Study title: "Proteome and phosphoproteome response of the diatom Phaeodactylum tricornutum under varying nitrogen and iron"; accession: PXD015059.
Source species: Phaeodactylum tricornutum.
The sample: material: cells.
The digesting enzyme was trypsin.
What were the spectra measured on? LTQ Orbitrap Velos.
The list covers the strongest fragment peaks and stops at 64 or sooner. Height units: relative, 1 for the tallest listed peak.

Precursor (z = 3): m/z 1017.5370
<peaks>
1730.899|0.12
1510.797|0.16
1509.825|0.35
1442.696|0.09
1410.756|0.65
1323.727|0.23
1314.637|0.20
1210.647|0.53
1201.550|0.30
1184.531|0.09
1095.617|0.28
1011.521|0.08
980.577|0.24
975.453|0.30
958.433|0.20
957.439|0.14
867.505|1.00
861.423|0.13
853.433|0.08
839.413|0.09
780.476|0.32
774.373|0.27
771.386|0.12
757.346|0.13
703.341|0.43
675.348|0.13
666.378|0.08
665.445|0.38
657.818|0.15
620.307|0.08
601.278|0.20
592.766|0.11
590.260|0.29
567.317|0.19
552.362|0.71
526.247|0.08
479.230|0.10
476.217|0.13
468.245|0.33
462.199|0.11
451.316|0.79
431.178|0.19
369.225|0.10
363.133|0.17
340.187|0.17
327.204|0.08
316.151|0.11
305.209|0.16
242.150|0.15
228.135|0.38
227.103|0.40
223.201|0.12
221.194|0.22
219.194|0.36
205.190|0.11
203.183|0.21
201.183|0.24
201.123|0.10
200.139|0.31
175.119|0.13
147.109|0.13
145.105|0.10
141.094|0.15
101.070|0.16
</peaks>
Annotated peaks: y1+ at 451.32, y2+ at 552.36, y3+ at 665.45, y4+ at 780.48, y5+ at 867.51, y6+ at 980.58, y7+ at 1095.62, y8+ at 1210.65, y9+ at 1323.73, y10+ at 1410.76, y11+ at 1509.83, b2+ at 228.14, b4+ at 462.20, b5+ at 590.26, b6+ at 703.34, b7+ at 774.37, b8+ at 861.42, b9+ at 975.45, b11+ at 1201.55, b12+ at 1314.64, b13+ at 1442.70, b7-NH3+ at 757.35, b9-H2O+ at 957.44, b9-NH3+ at 958.43, b11-NH3+ at 1184.53, a2+ at 200.14, a6+ at 675.35, parent-H2O+++ at 1011.52, internal IS at 201.12, internal PE at 227.10, internal QI at 242.15, internal SLD at 316.15, internal QVV at 327.20, internal PEI at 340.19, internal SM(ox)Q at 363.13, internal SLDD at 431.18, internal PEIQ at 468.25, internal ISM(ox)Q at 476.22, internal PEIQVV at 666.38, immonium Q at 101.07, tag ion at 305.21
Putative peptide: NISM(ox)QIASNPEIQVVSLDDISDLTK(itraq8)
Confidence: almost certain
Modified residues: oxidation on M4 and an iTRAQ 8-plex tag on K25 | Monoisotopic mass: 3049.5796 Da | Error: +3.1 ppm | Matched intensity: 77% | From protein: Elongation factor Ts, chloroplastic (tsf, Q9TK50) | Position in protein: 98-122 | Taxon: Phaeodactylum tricornutum